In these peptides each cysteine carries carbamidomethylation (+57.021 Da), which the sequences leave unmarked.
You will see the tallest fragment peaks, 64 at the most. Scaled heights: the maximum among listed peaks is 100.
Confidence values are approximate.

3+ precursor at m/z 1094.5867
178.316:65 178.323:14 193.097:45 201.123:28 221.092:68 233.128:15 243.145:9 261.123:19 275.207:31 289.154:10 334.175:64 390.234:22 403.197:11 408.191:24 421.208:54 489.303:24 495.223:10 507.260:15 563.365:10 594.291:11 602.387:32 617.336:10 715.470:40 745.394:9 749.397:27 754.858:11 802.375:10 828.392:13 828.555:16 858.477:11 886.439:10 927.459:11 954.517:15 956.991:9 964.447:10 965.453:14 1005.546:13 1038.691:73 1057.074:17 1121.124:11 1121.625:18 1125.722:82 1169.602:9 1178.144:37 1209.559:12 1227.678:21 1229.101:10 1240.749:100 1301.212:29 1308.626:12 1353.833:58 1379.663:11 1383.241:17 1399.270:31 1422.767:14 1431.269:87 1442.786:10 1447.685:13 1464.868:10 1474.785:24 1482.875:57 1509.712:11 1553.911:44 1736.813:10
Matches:
1. GYLSPYFVNKPDTM[Oxidation]VAELDSPLILLVDKK | firm, 99%
Mods: oxidation on M14
Theoretical neutral mass: 3280.7305 Da
Precursor neutral mass: 3280.738 Da
Residues whose order the peaks leave open: G1-Y2, P5-Y6, P11-V15, P21-L22
Annotated peaks: y2+ at 275.207 | y3+ at 390.234 | y4+ at 489.303 | y5+ at 602.387 | y6+ at 715.470 | y7+ at 828.555 | y9+ at 1038.691 | y10+ at 1125.722 | y10++ at 563.365 | y11+ at 1240.749 | y12+ at 1353.833 | y13+ at 1482.875 | y14+ at 1553.911 | y19++ at 1057.074 | y20++ at 1121.124 | y21++ at 1178.144 | y22++ at 1227.678 | y23++ at 1301.212 | y25++ at 1431.269 | y26++ at 1474.785 | b2+ at 221.092 | b3+ at 334.175 | b4+ at 421.208 | b7+ at 828.392 | b8+ at 927.459 | b10+ at 1169.602 | y13-H2O+ at 1464.868 | y25-CH4SO++ at 1399.270 | y25-NH3++ at 1422.767 | y26-CH4SO++ at 1442.786 | b4-H2O+ at 403.197 | a2+ at 193.097 | int(LS) at 201.123 | int(PY-CO) at 233.128 | int(NK) at 243.145 | int(PY) at 261.123 | int(PYF) at 408.191 | int(SPYF) at 495.223 | int(PYFV) at 507.260 | int(PYFVNK) at 749.397 | y20++ M+1 at 1121.625

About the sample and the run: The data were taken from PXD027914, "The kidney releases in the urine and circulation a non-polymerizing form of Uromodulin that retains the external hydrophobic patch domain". The sample: organism: Homo sapiens; method: Orbitrap Fusion Lumos, trypsin digest, EThcD. The proteins were cleaved with trypsin. Dissociation method: HCD.